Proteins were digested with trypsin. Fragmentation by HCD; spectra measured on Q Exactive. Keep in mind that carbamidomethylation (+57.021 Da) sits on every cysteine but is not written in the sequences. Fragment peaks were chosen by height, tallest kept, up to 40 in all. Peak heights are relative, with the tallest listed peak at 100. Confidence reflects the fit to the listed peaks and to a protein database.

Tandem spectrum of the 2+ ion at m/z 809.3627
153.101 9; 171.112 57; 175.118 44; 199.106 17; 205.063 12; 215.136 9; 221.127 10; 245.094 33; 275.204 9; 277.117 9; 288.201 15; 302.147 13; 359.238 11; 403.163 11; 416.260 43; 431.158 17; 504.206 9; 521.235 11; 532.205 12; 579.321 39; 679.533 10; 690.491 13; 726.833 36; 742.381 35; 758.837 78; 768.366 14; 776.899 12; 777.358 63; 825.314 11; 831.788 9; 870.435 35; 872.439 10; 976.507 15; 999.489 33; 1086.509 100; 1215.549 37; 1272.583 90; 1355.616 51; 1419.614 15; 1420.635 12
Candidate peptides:
- TPM[Oxidation]GESEQYYGALR (99%)
Mods: oxidation on M3; Monoisotopic mass: 1616.7141 Da; Precursor mass error: -2.0 ppm; Intensity explained: 84%; Cleavages seen: 13 of 13; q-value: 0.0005; Neutral mass: 1616.711 Da; Stretches of unproven order: none
Fragment ions: 171.11 (a2+); 175.12 (y1+); 199.11 (b2+); 205.06 (int. M[Oxidation]G); 245.09 (int. PM[Oxidation]); 288.20 (y2+); 359.24 (y3+); 403.16 (b4+); 416.26 (y4+); 431.16 (int. PM[Oxidation]GE); 504.21 (a5+); 532.21 (b5+); 579.32 (y5+); 726.83 (y13-CH4SO++); 742.38 (y6+); 758.84 (y13++); 777.36 (precursor-CH4SO++); 870.44 (y7+); 999.49 (y8+); 1086.51 (y9+); 1215.55 (y10+); 1272.58 (y11+); 1355.62 (y12-CH4SO+); 1419.61 (y12+)